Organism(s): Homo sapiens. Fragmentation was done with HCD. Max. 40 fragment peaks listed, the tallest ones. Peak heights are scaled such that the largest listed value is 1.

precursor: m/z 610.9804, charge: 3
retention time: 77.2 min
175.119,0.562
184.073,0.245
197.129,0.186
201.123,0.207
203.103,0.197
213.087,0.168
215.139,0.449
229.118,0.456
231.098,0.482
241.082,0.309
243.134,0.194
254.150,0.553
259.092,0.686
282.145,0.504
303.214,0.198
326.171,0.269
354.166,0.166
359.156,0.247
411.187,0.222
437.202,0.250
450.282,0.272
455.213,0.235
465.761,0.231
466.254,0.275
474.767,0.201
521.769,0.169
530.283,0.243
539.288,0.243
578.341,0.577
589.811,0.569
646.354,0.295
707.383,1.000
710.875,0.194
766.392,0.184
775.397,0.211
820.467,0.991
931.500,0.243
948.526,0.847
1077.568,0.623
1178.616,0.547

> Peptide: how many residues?
It contains 15 residues.

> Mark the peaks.
175.12,y_1+
303.21,y_2+
450.28,y_3+
578.34,y_4+
707.38,y_5+
820.47,y_6+
948.53,y_7+
474.77,y_7++
1077.57,y_8+
539.29,y_8++
1178.62,y_9+
589.81,y_9++
646.35,y_10++
710.88,y_11++
775.40,y_12++
282.15,b_3+
411.19,b_4+
931.50,y_7-NH3+
465.76,y_7-H2O++
466.25,y_7-NH3++
530.28,y_8-H2O++
766.39,y_12-H2O++
254.15,a_3+
197.13,LT-H2O internal
201.12,VE-CO internal
203.10,TE-CO internal
213.09,TE-H2O internal
215.14,LT internal
229.12,VE internal
231.10,TE internal
241.08,EE-H2O internal
243.13,EL internal
259.09,EE internal
359.16,TEQ internal

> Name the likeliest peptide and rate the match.
  [-17.0265]-QAVEELTEQLEQFKR (prob. 0.99)

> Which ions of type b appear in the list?
b3 and b4.

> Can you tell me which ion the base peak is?
The ion at m/z 707.383 is y_5+, corresponding to the last 5 residues (EQFKR), charge 1+.

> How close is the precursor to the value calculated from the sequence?
A theoretical m/z of 610.9793 puts the error at +1.9 ppm.